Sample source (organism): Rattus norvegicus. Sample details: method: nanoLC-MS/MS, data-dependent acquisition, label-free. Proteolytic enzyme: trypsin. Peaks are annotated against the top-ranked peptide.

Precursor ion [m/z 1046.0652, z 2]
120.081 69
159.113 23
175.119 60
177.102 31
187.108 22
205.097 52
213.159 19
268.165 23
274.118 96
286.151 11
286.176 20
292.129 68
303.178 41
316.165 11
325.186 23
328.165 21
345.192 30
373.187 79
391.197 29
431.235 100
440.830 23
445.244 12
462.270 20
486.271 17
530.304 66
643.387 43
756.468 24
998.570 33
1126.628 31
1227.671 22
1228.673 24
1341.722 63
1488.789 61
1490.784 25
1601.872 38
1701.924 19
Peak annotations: {"175.119": "y1", "303.178": "y2", "431.235": "y3", "530.304": "y4", "643.387": "y5", "756.468": "y6", "998.570": "y8", "1126.628": "y9", "1227.671": "y10", "1341.722": "y11", "1488.789": "y12", "1601.872": "y13", "205.097": "b2", "292.129": "b3", "391.197": "b4", "286.151": "y2-NH3", "274.118": "b3-H2O", "373.187": "b4-H2O", "177.102": "a2", "159.113": "int. SV-CO", "187.108": "int. SV", "213.159": "int. VL", "268.165": "int. SVV-H2O", "286.176": "int. SVV", "120.081": "Imm-F", "1228.673": "y10 13C"}
Plausible peptides:
#1 GFSVVLFNTQNQLLVQQR (good)
Modifications: none
Molecular formula: C94H151N27O27
Monoisotopic mass: 2090.1273 Da
Error: -5.5 ppm
Matched intensity: 85%
Backbone bonds with an ion: 15 of 17
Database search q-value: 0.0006